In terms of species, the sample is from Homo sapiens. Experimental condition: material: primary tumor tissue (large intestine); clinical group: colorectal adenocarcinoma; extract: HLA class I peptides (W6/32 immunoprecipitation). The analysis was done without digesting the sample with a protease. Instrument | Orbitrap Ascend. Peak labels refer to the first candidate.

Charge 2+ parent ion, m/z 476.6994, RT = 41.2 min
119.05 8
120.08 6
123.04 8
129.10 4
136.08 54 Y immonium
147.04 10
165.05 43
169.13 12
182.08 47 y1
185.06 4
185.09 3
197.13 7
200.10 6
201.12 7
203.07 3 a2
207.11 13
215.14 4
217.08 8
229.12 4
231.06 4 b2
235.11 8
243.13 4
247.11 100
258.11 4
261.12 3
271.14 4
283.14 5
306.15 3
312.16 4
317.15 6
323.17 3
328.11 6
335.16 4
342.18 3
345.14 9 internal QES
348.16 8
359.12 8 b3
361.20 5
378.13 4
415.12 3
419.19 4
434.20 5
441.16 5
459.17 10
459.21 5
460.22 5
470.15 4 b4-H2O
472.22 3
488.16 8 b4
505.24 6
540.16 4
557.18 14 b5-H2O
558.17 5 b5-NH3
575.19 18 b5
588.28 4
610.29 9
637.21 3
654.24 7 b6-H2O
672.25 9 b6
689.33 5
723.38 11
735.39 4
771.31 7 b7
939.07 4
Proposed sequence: DDQESPVY
Probability: 99%
Modified residues: none
Elemental formula: C40H57N9O18
Protein match: Paired amphipathic helix protein Sin3a (SIN3A, Q96ST3)
Location: 6-13
Order not fixed by the main ion series: none